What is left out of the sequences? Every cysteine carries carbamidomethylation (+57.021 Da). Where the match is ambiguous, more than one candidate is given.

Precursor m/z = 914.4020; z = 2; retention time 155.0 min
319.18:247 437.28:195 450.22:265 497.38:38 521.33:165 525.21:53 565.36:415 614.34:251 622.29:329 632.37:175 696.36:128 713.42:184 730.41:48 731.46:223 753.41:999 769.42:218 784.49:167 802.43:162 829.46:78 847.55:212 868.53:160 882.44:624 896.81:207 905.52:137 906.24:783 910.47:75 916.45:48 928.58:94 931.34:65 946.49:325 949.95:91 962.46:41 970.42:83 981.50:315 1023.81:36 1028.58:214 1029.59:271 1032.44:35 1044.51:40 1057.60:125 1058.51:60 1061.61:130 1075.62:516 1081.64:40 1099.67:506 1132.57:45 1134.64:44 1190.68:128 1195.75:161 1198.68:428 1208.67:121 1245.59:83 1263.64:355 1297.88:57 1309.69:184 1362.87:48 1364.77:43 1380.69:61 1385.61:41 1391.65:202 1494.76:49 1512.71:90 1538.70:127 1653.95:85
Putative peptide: GMETTLDVVEGMQFDR, confident, 99%
PTMs: none; Chemical formula: C76H122N20O28S2; Calculated mass: 1826.8179 Da; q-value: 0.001; Observed mass: 1826.789 Da; Stretches of unproven order: G1-L6, D7-V8, D15-R16
Peak identities:
* 437.28 = y3
* 565.36 = y4
* 696.36 = y5
* 753.41 = y6
* 882.44 = y7
* 981.50 = y8
* 1195.75 = y10
* 847.55 = b8
* 946.49 = b9
* 1075.62 = b10
* 1132.57 = b11
* 1263.64 = b12
* 1391.65 = b13
* 1538.70 = b14
* 730.41 = b7-H2O
* 829.46 = b8-H2O
* 928.58 = b9-H2O
* 1057.60 = b10-H2O
* 1245.59 = b12-H2O
* 905.52 = parent-H2O 2+
* 1058.51 = b10-H2O M+1

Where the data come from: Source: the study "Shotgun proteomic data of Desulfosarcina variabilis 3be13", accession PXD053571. The material is from Desulfosarcina variabilis str. Montpellier. Sample details: strain: 3be13; material: cell pellet. Proteins were proteolysed with trypsin. Data acquired on Bruker Daltonics amaZon series. MS2 resolution: low (0.5 m/z tolerance).